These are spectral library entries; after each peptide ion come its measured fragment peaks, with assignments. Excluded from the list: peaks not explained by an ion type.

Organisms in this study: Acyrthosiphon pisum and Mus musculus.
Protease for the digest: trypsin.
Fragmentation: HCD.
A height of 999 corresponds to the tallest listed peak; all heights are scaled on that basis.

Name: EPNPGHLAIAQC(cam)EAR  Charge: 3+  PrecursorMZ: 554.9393
110.071: 607 [Imm-H]
112.087: 85 [Imm-R-NH3]
133.043: 105 [Imm-C(cam)]
158.092: 103 [y1-NH3+]
175.119: 436 [y1+]
199.108: 69 [a2+]
200.103: 88 [internal-AQ]
209.092: 129 [b2-H2O+]
212.103: 70 [internal-PN]
229.129: 73 [y2-NH3+]
246.156: 322 [y2+]
292.140: 188 [internal-PGH]
323.134: 301 [b3-H2O+]
375.199: 141 [y3+]
405.224: 112 [internal-PGHL]
476.262: 163 [internal-PGHLA]
518.202: 91 [y4-NH3+]
535.229: 632 [y4+]
614.268: 664 [b6-H2O+]
645.277: 82 [y5-H2O+]
646.261: 323 [y5-NH3+]
663.287: 525 [y5+]
717.297: 82 [y6-NH3+]
727.352: 791 [b7-H2O+]
734.324: 999 [y6+]
798.389: 988 [b8-H2O+]
847.409: 350 [y7+]
911.473: 192 [b9-H2O+]
918.446: 446 [y8+]
1031.530: 224 [y9+]
Estimated confidence: high

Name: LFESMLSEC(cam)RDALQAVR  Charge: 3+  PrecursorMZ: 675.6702
120.081: 999 [Imm-F]
133.043: 41 [Imm-C(cam)]
158.092: 40 [y1-NH3+]
175.119: 274 [y1+]
191.085: 38 [internal-SM-CO]
199.071: 42 [internal-ES-H2O]
201.123: 37 [internal-LS]
217.082: 45 [internal-ES]
219.080: 39 [internal-SM]
233.165: 555 [a2+]
249.123: 62 [internal-FE-CO]
261.160: 155 [b2+]
277.118: 67 [internal-FE]
345.225: 37 [y3+]
346.140: 30 [internal-FES-H2O]
364.150: 41 [internal-FES]
473.283: 44 [y4+]
544.785: 162 [y9++]
586.367: 32 [y5+]
609.306: 35 [y10++]
652.822: 208 [y11++]
657.404: 189 [y6+]
709.364: 251 [y12++]
772.431: 79 [y7+]
774.884: 171 [y13++]
809.394: 44 [y14-H2O++]
818.401: 662 [y14++]
873.917: 189 [y15-H2O++]
882.922: 911 [y15++]
911.508: 31 [y8-NH3+]
956.456: 369 [y16++]
1071.537: 81 [y9-NH3+]
1200.580: 55 [y10-NH3+]
1287.612: 159 [y11-NH3+]
1400.697: 43 [y12-NH3+]
Estimated confidence: high

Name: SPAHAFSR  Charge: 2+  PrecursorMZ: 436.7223
110.071: 704 [Imm-H]
112.087: 66 [Imm-R-NH3]
141.102: 89 [internal-PA-CO]
157.097: 436 [a2+]
158.092: 58 [y1-NH3+]
169.097: 51 [internal-PA]
175.119: 276 [y1+]
181.108: 115 [internal-AH-CO]
185.092: 331 [b2+]
209.103: 292 [internal-AH]
238.119: 112 [b3-H2O+]
245.124: 91 [y2-NH3+]
256.129: 55 [b3+]
262.151: 52 [y2+]
280.140: 94 [internal-AHA]
306.157: 46 [internal-PAH]
309.161: 667 [y5++]
344.680: 156 [y6++]
393.206: 206 [y7++]
409.219: 248 [y3+]
480.256: 999 [y4+]
600.286: 64 [y5-NH3+]
617.315: 698 [y5+]
688.352: 795 [y6+]
785.406: 59 [y7+]
Estimated confidence: high

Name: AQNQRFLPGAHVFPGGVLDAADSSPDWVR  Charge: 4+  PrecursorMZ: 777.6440
110.071: 637 [Imm-H]
120.081: 285 [Imm-F]
159.076: 156 [internal-DA-CO]
159.092: 115 [Imm-W]
175.119: 361 [y1+]
187.071: 156 [internal-DA]
212.103: 124 [internal-PGG]
213.087: 118 [internal-PD]
229.118: 286 [internal-LD]
311.172: 108 [internal-PGGV]
336.677: 123 [y5++]
460.267: 430 [y3+]
539.283: 190 [internal-PGGVLD]
575.295: 108 [y4+]
610.818: 783 [b11++]
660.354: 682 [b12++]
672.347: 844 [y5+]
733.887: 915 [b13++]
759.378: 390 [y6+]
810.923: 133 [b15++]
839.434: 999 [b16++]
846.411: 739 [y7+]
858.459: 438 [b7+]
888.969: 787 [b17++]
943.427: 110 [y8-H2O+]
945.516: 254 [b18++]
961.438: 768 [y8+]
1003.025: 267 [b19++]
1032.476: 405 [y9+]
1083.571: 449 [b10+]
1103.510: 138 [y10+]
1218.538: 182 [y11+]
1220.630: 143 [b11+]
1291.704: 140 [a12+]
1319.698: 237 [b12+]
1438.772: 121 [a13+]
1466.766: 273 [b13+]
Estimated confidence: high